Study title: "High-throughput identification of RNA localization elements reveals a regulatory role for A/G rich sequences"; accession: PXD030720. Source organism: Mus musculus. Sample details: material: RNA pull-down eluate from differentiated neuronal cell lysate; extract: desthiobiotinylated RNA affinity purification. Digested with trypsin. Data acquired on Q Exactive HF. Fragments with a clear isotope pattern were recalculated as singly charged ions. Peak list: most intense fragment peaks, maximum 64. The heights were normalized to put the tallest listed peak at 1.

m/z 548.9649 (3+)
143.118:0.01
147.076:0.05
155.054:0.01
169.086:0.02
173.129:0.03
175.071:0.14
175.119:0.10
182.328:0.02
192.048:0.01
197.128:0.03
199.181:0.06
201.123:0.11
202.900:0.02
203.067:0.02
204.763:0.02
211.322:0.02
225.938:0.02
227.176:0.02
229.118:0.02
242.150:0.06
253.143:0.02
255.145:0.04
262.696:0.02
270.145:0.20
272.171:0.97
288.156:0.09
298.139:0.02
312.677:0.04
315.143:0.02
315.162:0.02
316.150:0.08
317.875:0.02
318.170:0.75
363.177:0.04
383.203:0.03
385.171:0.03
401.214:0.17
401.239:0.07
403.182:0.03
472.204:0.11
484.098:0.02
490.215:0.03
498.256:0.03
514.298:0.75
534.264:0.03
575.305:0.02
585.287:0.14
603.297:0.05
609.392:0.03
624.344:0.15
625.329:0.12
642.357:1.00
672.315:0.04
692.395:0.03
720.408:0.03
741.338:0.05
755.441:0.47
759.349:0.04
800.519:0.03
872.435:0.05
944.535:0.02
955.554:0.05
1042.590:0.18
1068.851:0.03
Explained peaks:
642.357,y5
272.171,y2
514.298,y4
755.441,y6
270.145,b3-18
1042.590,y9
401.214,y3
624.344,y5-18
175.071,b2
585.287,b6-18
625.329,y5-17
201.123,internal SL
472.204,b5-18
175.119,y1
288.156,b3
316.150,internal LSD
401.239,internal ISSL
242.150,internal LQ
199.181,internal LL-28
872.435,b9-18
147.076,a2
955.554,y8
603.297,b6
255.145,y2-17
312.677,y5-18^2
672.315,b7-18
759.349,b8-18
173.129,internal SL-28
403.182,internal SLSD
490.215,b5
383.203,y3-18
575.305,a6
203.067,internal SD
227.176,internal LL
298.139,internal LSD-18
229.118,internal DI
Shortlist:
1) SSLSDISSLLQIEPR (0.98)
PTMs: none
Formula: C70H121N19O26
Theoretical neutral mass: 1643.8730 Da
Mass error: -0.1 ppm
Share of listed intensity explained: 80%
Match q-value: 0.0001
Source protein: Mitochondrial import receptor subunit TOM34 (Tomm34, Q9CYG7)
Measured neutral mass: 1643.873 Da
Stretches of unproven order: S4-D5, S8-L9